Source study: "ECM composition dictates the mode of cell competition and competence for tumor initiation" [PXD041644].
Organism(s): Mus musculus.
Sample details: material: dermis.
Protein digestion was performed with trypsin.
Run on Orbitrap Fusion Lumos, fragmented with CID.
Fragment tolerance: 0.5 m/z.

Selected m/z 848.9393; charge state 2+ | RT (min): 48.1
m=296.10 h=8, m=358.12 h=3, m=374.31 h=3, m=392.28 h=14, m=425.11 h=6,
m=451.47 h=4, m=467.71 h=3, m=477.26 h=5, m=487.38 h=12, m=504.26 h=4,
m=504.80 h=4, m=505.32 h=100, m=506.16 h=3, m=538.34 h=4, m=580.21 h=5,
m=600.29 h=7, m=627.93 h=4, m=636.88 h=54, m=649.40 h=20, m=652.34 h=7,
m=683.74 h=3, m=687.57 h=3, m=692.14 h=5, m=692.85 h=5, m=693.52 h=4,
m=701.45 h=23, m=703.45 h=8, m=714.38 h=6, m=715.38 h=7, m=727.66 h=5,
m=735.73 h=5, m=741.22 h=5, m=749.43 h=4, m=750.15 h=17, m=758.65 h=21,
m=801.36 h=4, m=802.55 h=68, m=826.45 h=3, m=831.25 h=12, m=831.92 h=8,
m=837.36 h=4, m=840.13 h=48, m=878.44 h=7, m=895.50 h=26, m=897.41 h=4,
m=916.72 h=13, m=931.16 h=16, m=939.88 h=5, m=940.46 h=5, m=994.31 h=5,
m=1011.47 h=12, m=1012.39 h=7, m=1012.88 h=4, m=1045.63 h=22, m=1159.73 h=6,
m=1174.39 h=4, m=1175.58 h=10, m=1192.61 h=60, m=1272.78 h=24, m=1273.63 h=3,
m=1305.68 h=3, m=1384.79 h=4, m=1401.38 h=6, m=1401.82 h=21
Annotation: y2 = 296.10; b1 = 392.28; y3 = 425.11; b2-H2O = 487.38; b2 = 505.32; b2 M+1 = 506.16; y4 = 538.34; y5 = 652.34; b4 = 703.45; b5 = 802.55; prec-H2O(2+) = 840.13; y7-NH3 = 878.44; y7 = 895.50; b6 = 916.72; b7 = 1045.63; b8 = 1159.73; y10-NH3 = 1175.58; y10 = 1192.61; b9 = 1272.78; b9 M+1 = 1273.63; y11 = 1305.68; b10-NH3 = 1384.79; b10 = 1401.82
Putative IDs: {"(tmtpro)-SIPTVNENLENY": "99%"}
Mods: a TMTpro tag on the N-terminus
Molecular formula: C68[13C]7H118N16[15N]2O26
Explained intensity: 59%
Bonds covered: 9 of 11
From protein: Lumican (Lum, P51885)
Protein positions: 268-279
Organism: Mus musculus
Specificity: one end was not made by the enzyme
Order taken from the database: P3-T4, N11-Y12